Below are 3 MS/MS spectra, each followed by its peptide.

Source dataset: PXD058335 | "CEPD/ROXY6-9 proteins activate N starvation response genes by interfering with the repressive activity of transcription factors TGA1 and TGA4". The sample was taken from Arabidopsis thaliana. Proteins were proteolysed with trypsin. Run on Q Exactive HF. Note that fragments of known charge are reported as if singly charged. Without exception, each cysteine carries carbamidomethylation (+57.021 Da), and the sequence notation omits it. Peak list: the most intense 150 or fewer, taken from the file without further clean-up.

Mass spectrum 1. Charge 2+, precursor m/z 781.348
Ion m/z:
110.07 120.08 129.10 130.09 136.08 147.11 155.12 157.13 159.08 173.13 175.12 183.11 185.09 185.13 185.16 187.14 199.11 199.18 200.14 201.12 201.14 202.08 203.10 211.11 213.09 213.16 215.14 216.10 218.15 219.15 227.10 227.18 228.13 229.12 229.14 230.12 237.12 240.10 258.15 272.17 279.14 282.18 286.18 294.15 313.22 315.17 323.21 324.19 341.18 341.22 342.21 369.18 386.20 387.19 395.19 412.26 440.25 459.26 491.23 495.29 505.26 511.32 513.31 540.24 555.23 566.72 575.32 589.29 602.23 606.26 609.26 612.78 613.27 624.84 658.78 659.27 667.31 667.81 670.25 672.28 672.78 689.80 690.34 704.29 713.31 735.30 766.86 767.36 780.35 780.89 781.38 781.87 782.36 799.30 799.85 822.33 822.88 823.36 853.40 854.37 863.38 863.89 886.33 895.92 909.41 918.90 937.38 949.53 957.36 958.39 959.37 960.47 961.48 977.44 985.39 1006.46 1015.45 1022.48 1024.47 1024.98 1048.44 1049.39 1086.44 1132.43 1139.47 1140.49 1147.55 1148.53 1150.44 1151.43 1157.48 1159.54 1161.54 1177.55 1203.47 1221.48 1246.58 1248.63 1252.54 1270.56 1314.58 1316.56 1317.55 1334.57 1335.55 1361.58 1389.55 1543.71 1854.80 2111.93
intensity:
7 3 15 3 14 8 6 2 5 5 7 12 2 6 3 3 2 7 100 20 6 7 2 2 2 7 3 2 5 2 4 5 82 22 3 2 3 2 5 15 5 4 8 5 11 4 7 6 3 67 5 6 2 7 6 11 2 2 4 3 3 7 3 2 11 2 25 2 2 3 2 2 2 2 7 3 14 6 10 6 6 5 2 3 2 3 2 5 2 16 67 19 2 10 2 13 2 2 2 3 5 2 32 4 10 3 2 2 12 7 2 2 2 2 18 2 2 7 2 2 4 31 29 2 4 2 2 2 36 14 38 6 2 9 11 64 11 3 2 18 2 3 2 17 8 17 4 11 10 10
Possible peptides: {"NLLATYSEDCTM[Oxidation]K": 0.99}
Calculated monoisotopic mass: 1560.6800 Da; Share of listed intensity explained: 55%
Identified fragments:
129.10,y1-H2O
130.09,y1-NH3
136.08,immonium Y
147.11,y1
157.13,internal-LA-CO
185.13,internal-LA
199.18,internal-LL-CO
200.14,a2
201.14,a2 iso1
211.11,b2-NH3
227.18,internal-LL
228.13,b2
229.14,b2 iso1
286.18,internal-LAT
294.15,y2
313.22,a3
323.21,b3-H2O
324.19,b3-NH3
341.22,b3
395.19,y3
412.26,b4
491.23,y4-CH4SO
495.29,b5-H2O
513.31,b5
555.23,y4
566.72,y9-H2O^2+
602.23,y10-H2O^2+
606.26,y5-CH4SO
658.78,y11-H2O^2+
670.25,y5
735.30,y6-CH4SO
799.30,y6
822.33,y7-CH4SO
886.33,y7
985.39,y8-CH4SO
1049.39,y8
1086.44,y9-CH4SO
1132.43,y9-H2O
1150.44,y9
1157.48,y10-CH4SO
1203.47,y10-H2O
1221.48,y10
1270.56,y11-CH4SO
1316.56,y11-H2O
1334.57,y11

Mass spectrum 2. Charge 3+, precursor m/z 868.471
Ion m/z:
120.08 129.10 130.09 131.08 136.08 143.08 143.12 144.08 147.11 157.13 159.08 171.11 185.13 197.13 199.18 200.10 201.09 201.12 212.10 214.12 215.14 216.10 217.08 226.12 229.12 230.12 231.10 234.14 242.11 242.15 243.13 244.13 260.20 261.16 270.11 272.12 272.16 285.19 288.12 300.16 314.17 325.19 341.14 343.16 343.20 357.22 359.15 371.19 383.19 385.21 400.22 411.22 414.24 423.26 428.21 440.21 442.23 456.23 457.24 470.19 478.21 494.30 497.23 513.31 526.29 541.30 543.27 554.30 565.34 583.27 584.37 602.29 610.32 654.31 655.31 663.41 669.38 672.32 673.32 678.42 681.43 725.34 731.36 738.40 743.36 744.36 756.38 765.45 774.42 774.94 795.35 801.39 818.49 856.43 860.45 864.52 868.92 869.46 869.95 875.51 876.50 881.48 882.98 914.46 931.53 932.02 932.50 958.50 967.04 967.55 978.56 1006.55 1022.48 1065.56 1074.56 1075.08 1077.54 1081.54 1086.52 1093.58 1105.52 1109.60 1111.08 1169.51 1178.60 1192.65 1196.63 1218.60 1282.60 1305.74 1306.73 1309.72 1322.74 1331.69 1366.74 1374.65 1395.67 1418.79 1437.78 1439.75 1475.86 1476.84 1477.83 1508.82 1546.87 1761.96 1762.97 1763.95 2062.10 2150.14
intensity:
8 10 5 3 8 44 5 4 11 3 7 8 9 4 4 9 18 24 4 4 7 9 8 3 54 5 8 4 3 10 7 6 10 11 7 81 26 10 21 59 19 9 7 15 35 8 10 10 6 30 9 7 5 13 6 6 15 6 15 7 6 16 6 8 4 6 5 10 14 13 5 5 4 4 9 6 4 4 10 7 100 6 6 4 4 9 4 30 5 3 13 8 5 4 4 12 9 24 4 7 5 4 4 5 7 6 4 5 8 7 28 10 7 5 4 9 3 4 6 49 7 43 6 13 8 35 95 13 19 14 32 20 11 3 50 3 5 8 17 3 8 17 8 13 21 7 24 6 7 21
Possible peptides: {"AAELASEAVSQAGILVSMGHPPLLNK": 0.99}
Calculated monoisotopic mass: 2602.3789 Da; Share of listed intensity explained: 34%
Identified fragments:
129.10,y1-H2O
130.09,y1-NH3
131.08,y2^2+
143.08,b2
144.08,b2 iso1
147.11,y1
242.15,internal-AGI
244.13,a3
261.16,y2
270.11,internal-ASE-H2O
272.12,b3
272.16,internal-LAS
288.12,internal-ASE
300.16,internal-EAV
314.17,internal-AEL
357.22,y3-NH3
385.21,b4
543.27,b6
584.37,y5
654.31,b7-H2O
672.32,b7
681.43,y6
725.34,b8-H2O
743.36,b8
818.49,y7
875.51,y8
881.48,y17^2+
1006.55,y9
1065.56,y21-H2O^2+
1093.58,y10
1192.65,y11
1305.74,y12
1546.87,y15
1761.96,y17

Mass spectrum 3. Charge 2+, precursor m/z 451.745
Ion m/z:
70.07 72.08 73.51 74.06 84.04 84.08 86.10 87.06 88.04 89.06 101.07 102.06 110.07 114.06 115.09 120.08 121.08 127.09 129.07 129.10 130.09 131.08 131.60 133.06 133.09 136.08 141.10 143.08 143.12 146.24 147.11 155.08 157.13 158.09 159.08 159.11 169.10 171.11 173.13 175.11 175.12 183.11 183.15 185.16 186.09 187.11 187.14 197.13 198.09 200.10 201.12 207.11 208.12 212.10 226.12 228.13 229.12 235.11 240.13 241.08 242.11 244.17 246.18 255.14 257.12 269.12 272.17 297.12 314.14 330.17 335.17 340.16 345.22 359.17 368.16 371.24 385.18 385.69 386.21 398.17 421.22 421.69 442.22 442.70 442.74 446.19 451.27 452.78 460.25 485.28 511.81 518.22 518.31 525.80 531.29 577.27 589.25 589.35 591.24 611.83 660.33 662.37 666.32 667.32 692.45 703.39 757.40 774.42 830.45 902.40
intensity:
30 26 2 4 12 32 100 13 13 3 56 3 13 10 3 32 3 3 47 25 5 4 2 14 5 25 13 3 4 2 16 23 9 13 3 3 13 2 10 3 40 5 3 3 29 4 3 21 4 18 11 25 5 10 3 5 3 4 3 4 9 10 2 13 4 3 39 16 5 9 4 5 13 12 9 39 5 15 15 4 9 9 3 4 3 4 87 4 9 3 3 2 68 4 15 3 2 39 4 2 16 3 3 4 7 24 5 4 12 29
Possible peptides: {"GAANAFVPR": 0.99}
Calculated monoisotopic mass: 901.4770 Da; Share of listed intensity explained: 43%
Identified fragments:
70.07,immonium P
72.08,immonium V
87.06,immonium N
101.07,a2
115.09,internal-AA-CO
120.08,immonium F
121.08,immonium F iso1
129.07,b2
143.08,internal-AA
158.09,y1-NH3
175.12,y1
186.09,internal-AN
197.13,internal-VP
200.10,b3
255.14,y2-NH3
257.12,internal-AAN
272.17,y2
297.12,b4-NH3
314.14,b4
368.16,b5-NH3
371.24,y3
385.18,b5
442.74,precursor-H2O^2+
518.31,y4
589.35,y5
703.39,y6
757.40,y7-NH3
774.42,y7